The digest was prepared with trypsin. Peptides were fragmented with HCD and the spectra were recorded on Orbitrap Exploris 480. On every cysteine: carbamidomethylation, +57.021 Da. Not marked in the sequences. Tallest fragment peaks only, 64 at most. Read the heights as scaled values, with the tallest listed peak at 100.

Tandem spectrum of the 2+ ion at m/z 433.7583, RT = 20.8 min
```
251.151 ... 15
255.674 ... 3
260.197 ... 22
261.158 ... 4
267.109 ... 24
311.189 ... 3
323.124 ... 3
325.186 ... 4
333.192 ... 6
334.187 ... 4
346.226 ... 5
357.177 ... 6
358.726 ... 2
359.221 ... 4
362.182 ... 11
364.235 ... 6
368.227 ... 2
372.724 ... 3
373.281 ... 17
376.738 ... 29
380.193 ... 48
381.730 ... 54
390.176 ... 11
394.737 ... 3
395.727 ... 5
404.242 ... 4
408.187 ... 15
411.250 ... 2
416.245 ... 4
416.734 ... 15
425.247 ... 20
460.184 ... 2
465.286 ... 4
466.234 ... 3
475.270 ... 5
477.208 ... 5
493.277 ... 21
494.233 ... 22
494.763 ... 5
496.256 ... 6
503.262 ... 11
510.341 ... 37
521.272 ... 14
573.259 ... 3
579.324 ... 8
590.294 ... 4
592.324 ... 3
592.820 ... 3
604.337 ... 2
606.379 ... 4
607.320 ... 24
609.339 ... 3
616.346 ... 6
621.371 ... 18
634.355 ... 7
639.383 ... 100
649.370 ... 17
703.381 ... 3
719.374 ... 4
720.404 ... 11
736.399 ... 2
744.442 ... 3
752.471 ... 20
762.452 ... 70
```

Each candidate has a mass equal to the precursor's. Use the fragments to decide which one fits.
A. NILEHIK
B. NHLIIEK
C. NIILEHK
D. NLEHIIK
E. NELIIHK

Candidate D: NLEHIIK. How many b and y ions match? 6 for A, 3 for B, 4 for C, 11 for D and 6 for E.

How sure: 99%
Fragment matches: 251.151: int(HI); 255.674: y4 2+; 260.197: y2; 267.109: int(EH); 311.189: y5-H2O 2+; 357.177: b3; 362.182: int(LEH-H2O); 364.235: int(HII); 368.227: y6-NH3 2+; 373.281: y3; 376.738: y6 2+; 380.193: int(LEH); 425.247: parent-NH3 2+; 477.208: b4-NH3; 493.277: int(LEHI); 494.233: b4; 510.341: y4; 579.324: a5; 590.294: b5-NH3; 607.320: b5; 621.371: y5-H2O; 639.383: y5; 703.381: b6-NH3; 720.404: b6; 752.471: y6